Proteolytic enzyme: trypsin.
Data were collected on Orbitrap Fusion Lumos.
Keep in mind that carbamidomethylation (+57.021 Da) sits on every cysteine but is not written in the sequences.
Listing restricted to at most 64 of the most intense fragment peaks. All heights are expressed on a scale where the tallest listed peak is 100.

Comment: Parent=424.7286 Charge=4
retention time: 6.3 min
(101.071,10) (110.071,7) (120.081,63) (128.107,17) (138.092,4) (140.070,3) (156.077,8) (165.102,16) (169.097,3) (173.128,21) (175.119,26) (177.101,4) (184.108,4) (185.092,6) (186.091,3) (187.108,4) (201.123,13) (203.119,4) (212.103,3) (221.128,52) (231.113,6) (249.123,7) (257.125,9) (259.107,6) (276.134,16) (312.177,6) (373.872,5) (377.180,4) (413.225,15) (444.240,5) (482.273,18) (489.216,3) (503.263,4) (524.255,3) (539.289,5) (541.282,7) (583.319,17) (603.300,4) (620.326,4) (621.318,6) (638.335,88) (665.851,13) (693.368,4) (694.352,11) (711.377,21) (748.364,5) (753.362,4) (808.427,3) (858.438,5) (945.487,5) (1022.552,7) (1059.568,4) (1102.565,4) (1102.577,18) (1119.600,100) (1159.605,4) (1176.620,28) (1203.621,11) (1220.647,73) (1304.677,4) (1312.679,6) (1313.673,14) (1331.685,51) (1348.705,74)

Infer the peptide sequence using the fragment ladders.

For precursor m/z 424.7286 and charge 4+: neutral mass 1694.885 Da.

The y ladder begins at 19.018 (water plus a proton) and is read from the C-terminus:
y1 175.119: +156.101 = R
y2 312.177: +137.058 = H
y3 413.225: +101.048 = T
y4 541.282: +128.057 = Q
y5 638.335: +97.053 = P
y6 753.362: +115.027 = D
y8 1022.552: +269.190 = maybe L/I + R; order not shown
y9 1119.600: +97.048 = P
y10 1220.647: +101.047 = T
y11 1348.705: +128.058 = Q
Step from the last y ion to MH+: 347.19 = a stretch that the mass alone does not identify

These steps get as far as [347.19]QTP[269.190]DPQTHR, leaving the gaps open.

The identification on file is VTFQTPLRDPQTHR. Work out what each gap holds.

Gap 347.19 -> VTF (347.185)
Gap 269.190 -> LR (269.185)
The whole peptide comes to 1694.885 Da, against 1694.885 measured.

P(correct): 99%
What each peak is:
1119.60 → y(9)
638.34 → y(5)
1348.71 → y(11)
1220.65 → y(10)
120.08 → F immonium
221.13 → int TF-CO
1331.69 → y(11)-NH3
175.12 → y(1)
173.13 → a(2)
482.27 → int PLRD
1102.58 → y(9)-NH3
276.13 → int FQ
413.23 → y(3)
201.12 → b(2)
665.85 → y(11)-H2O++
1203.62 → y(10)-NH3
101.07 → Q immonium
110.07 → H immonium
541.28 → y(4)
1022.55 → y(8)
249.12 → int TF
312.18 → y(2)
231.11 → int TF-H2O
373.87 → y(9)+++
753.36 → y(6)
377.18 → y(6)++
503.26 → y(8)-NH3++
620.33 → y(5)-H2O
524.26 → y(4)-NH3